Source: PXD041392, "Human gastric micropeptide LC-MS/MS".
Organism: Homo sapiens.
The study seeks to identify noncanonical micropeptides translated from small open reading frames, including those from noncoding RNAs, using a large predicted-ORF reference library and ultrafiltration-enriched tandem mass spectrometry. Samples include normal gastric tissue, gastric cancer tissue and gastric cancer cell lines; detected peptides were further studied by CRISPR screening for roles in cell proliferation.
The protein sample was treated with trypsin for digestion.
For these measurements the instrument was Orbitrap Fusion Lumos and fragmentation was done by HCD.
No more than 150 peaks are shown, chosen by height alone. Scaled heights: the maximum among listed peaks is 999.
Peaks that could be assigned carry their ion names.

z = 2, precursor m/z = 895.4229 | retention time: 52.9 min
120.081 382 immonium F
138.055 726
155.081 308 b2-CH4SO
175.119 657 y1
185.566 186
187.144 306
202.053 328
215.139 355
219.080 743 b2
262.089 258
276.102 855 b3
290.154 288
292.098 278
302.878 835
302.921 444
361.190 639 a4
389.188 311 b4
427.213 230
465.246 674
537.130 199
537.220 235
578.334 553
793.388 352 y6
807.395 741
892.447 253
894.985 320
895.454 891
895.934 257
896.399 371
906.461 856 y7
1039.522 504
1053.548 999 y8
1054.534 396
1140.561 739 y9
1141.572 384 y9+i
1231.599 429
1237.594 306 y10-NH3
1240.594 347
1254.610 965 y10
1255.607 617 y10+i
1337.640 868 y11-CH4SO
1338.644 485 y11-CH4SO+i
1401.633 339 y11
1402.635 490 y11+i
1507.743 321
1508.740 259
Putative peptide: AM[Oxidation]GIM[Oxidation]NSFLNDIFER
P(correct): 99%
Also possible: none close
Modifications: oxidation on M2 and oxidation on M5
Formula: C77H120N20O25S2
Precursor error: +7.7 ppm
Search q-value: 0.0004
Neutral mass: 1788.831 Da